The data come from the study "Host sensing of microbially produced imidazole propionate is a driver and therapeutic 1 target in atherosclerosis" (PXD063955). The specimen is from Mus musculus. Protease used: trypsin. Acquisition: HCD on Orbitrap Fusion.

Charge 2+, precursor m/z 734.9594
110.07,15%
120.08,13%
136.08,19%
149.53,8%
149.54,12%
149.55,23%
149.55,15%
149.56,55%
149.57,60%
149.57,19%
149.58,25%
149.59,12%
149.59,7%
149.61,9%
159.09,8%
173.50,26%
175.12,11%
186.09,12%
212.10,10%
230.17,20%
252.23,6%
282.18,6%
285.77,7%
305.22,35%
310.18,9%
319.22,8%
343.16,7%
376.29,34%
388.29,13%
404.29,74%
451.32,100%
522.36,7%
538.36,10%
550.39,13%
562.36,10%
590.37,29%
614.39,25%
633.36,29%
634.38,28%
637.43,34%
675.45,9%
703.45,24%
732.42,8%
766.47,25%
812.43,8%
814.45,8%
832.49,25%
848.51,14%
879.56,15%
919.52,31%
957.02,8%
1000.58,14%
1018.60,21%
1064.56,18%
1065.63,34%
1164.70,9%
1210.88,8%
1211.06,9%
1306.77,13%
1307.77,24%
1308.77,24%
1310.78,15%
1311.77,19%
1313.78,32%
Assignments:
y1+: 451.32
y2+: 550.39
y3+: 637.43
y4+: 766.47
y5+: 879.56
y6+: 1065.63
b1+: 404.29
b2+: 590.37
b3+: 703.45
b4+: 832.49
b5+: 919.52
b6+: 1018.60
b6-H2O+: 1000.58
a1+: 376.29
a3+: 675.45
immonium W: 159.09
cleaved tag: 305.22
Leading candidate: (tmtpro)-VWIESVK(tmtpro)
ID confidence: 90%
PTMs: a TMTpro tag on the N-terminus and a TMTpro tag on K7; Matched intensity: 41%; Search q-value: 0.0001; Taxon: Mus musculus; Measured neutral mass: 1467.904 Da